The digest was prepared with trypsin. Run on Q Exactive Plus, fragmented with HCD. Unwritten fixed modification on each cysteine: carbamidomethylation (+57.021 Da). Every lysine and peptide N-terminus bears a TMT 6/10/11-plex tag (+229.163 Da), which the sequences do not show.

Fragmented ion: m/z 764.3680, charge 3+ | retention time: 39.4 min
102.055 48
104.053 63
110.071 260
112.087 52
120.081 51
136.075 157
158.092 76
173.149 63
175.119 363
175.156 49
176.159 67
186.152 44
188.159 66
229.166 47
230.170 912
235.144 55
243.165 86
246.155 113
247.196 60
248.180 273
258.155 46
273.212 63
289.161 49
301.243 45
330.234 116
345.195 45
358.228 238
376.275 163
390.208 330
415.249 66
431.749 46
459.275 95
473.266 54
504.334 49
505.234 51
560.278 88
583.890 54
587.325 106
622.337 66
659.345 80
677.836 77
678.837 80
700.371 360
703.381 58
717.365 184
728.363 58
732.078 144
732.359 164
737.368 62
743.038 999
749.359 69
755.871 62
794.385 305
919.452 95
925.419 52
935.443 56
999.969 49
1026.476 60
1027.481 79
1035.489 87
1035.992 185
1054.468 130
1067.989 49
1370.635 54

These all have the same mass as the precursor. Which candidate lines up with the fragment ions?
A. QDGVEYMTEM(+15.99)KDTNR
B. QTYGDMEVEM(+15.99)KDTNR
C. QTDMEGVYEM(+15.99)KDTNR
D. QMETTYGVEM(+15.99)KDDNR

(B)

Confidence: 98%
Marked peaks:
| m/z | ion |
|---|---|
| 175.119 | y1 |
| 289.161 | y2 |
| 390.208 | y3 |
| 505.234 | y4 |
| 431.749 | y5++ |
| 749.359 | y10++ |
| 358.228 | b1 |
| 459.275 | b2 |
| 622.337 | b3 |
| 794.385 | b5 |
| 925.419 | b6 |
| 1054.468 | b7 |
| 158.092 | y1-NH3 |
| 717.365 | y10-CH4SO++ |
| 330.234 | a1 |
| 1026.476 | a7 |
| 743.038 | p-CH4SO+++ |
| 102.055 | imm E |
| 104.053 | imm M |
| 112.087 | imm R-NH3 |
| 136.075 | imm Y |
| 230.170 | whole tag |